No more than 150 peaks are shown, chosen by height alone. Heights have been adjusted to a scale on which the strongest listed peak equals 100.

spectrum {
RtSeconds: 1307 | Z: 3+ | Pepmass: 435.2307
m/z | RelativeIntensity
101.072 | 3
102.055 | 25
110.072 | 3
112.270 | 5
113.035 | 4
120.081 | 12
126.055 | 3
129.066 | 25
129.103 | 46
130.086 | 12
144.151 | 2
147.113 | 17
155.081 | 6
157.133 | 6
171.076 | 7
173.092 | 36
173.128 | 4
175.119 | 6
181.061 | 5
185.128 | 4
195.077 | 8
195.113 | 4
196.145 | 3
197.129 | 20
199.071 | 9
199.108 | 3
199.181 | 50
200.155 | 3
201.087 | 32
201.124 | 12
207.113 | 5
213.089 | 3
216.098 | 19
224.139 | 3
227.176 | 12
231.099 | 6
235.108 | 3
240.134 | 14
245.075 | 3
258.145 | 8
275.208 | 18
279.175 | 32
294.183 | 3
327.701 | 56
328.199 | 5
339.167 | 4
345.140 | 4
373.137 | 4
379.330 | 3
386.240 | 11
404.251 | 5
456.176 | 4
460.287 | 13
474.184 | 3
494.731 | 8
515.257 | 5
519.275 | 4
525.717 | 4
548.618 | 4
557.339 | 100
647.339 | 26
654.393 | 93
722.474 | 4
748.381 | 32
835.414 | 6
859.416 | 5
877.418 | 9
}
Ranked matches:
1) LIAEETGADEKK [99%]
Mods: none | Monoisotopic mass: 1302.6667 Da | Precursor mass error: +2.7 ppm | Bond coverage: 8 of 11 | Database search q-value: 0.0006 | Source protein: ATP-dependent Clp protease proteolytic subunit (clpP, S5ZWH4) | Observed mass: 1302.670 Da
Identified fragments:
m/z 199.18: a2
m/z 129.10: y1-H2O
m/z 748.38: y7
m/z 647.34: y6
m/z 102.06: E immonium
m/z 275.21: y2
m/z 147.11: y1
m/z 130.09: y1-NH3
m/z 227.18: b2
m/z 386.24: y3-H2O
m/z 877.42: y8
m/z 494.73: y9-H2O++
m/z 859.42: y8-H2O
m/z 404.25: y3
m/z 345.14: internal-TGAD
m/z 373.14: internal-GADE
m/z 519.28: y4

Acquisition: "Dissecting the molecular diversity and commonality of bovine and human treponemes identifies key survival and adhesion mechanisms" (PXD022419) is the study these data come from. Sample details: organism: Treponema pedis; material: cell pellet. Proteolysis: trypsin. The mass spectrometer used for acquisition was Q Exactive.